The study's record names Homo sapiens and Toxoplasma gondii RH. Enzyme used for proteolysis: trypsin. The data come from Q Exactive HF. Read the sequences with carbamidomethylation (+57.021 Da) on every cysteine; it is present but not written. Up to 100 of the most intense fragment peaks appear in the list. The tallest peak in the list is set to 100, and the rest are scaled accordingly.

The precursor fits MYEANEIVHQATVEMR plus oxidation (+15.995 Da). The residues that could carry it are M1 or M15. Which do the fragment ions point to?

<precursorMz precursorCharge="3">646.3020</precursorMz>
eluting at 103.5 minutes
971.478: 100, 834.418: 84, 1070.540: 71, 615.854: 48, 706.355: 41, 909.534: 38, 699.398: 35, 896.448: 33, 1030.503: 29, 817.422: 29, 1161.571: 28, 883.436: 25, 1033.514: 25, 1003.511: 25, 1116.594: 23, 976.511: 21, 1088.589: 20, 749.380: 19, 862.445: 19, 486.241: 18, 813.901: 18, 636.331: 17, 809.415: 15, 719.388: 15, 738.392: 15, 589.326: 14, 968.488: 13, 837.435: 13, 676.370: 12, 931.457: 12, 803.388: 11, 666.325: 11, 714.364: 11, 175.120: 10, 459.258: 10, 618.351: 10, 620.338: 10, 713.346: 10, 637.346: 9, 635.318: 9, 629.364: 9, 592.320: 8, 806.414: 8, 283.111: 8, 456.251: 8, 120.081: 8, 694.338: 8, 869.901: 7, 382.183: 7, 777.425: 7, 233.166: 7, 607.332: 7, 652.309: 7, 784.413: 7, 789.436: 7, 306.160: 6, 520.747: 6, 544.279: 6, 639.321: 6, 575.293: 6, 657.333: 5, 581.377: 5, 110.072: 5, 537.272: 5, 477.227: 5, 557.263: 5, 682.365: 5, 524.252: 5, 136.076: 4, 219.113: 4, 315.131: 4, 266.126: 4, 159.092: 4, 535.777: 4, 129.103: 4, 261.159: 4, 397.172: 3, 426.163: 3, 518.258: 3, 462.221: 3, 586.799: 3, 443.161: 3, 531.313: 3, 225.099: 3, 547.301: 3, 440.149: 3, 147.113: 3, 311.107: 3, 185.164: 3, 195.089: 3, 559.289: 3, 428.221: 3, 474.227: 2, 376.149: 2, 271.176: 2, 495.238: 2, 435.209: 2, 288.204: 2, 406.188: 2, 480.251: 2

Answer: M1 (M(+15.99)YEANEIVHQATVEMR). y7 at 834.418, y8 at 971.478 and y9 at 1070.540: consistent with M1, not with M15.

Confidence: 0.99
Ions assigned:
| m/z | ion |
|---|---|
| 175.12 | y1 +R |
| 306.16 | y2 +M |
| 435.21 | y3 +E |
| 635.32 | y5 +TV |
| 706.36 | y6 +A |
| 834.42 | y7 +Q |
| 971.48 | y8 +H |
| 486.24 | y8 2+ |
| 1070.54 | y9 +V |
| 535.78 | y9 2+ |
| 592.32 | y10 2+ +I |
| 749.38 | y13 2+ +ANE |
| 813.90 | y14 2+ +E |
| 311.11 | b2 +M(+15.99)Y |
| 440.15 | b3 +E |
| 376.15 | b3-CH4SO |
| 283.11 | a2 |
| 315.13 | internal-EAN |
| 110.07 | immonium H |
| 136.08 | immonium Y |